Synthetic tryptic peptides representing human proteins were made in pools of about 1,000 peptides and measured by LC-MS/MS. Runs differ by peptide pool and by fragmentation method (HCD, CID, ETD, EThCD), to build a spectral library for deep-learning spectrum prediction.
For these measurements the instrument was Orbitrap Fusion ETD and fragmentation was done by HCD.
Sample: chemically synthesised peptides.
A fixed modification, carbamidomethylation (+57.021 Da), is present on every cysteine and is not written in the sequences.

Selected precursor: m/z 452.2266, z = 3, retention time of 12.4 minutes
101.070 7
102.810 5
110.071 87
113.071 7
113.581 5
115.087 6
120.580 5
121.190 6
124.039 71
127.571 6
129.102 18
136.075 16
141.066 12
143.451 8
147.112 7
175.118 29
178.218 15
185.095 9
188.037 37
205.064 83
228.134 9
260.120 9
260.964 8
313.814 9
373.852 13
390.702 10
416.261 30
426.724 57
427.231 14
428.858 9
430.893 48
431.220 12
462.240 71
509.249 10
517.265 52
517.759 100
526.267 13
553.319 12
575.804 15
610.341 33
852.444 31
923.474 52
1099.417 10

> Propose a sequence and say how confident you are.
GM(ox)VQAGGQGHGLAR, probability 99%

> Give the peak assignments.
[(517.759, "y(11)-NH3++"), (110.071, "imm(H)"), (205.064, "b(2)"), (462.240, "y(10)++"), (426.724, "y(9)++"), (923.474, "y(10)"), (430.893, "precursor-CH4SO+++"), (610.341, "y(6)"), (852.444, "y(9)"), (416.261, "y(4)"), (175.118, "y(1)"), (575.804, "y(12)++"), (427.231, "y(9)++ M+1"), (526.267, "y(11)++"), (141.066, "b(2)-CH4SO"), (553.319, "y(5)"), (431.220, "precursor-CH4SO+++ M+1"), (228.134, "internal VQ"), (101.070, "imm(Q)")]

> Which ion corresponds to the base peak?
The ion y(11)-NH3++ accounts for m/z 517.759: the last 11 residues (QAGGQGHGLAR), charge 2+ after loss of ammonia.